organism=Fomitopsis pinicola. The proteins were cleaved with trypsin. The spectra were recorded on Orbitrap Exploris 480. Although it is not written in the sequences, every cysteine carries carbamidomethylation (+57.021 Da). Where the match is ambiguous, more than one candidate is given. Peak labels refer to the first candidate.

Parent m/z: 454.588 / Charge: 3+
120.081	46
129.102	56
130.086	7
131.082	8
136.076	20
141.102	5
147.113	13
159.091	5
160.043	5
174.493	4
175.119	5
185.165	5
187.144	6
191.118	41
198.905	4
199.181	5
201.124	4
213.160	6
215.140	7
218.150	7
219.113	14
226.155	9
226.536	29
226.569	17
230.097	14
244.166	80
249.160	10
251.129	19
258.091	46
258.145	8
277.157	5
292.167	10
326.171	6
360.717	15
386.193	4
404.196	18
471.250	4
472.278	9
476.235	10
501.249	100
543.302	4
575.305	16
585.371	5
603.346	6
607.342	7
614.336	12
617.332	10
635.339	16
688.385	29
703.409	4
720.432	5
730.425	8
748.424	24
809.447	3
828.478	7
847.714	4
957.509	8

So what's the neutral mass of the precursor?
Computed: 1360.742 Da. Method: (m/z − 1.00728) × 3.

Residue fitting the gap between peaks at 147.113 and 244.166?
Gap: 97.053 | Match: proline (P) | Residue mass: 97.053

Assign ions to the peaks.
147.113 (y1 +K) | 244.166 (y2 +P) | 404.196 (y3 +C) | 501.249 (y4 +P) | 251.129 (y4²⁺) | 614.336 (y5 +L) | 957.509 (y8 +ETL) | 543.302 (y9²⁺ +K) | 277.157 (b2 +IY) | 635.339 (b5 +KET) | 748.424 (b6 +L) | 129.102 (y1-H2O) | 130.086 (y1-NH3) | 226.155 (y2-H2O) | 617.332 (b5-H2O) | 249.160 (a2) | 607.342 (a5) | 720.432 (a6) | 187.144 (int(TL-CO)) | 215.140 (int(TL)) | 230.097 (int(PC-CO)) | 258.091 (int(PC)) | 258.145 (int(KE)) | 292.167 (int(YK)) | 472.278 (int(KETL)) | 136.076 (Imm-Y)

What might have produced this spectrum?
1. IYKETLLPCPK 0.99

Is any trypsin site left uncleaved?
Missed sites: 1, after K3.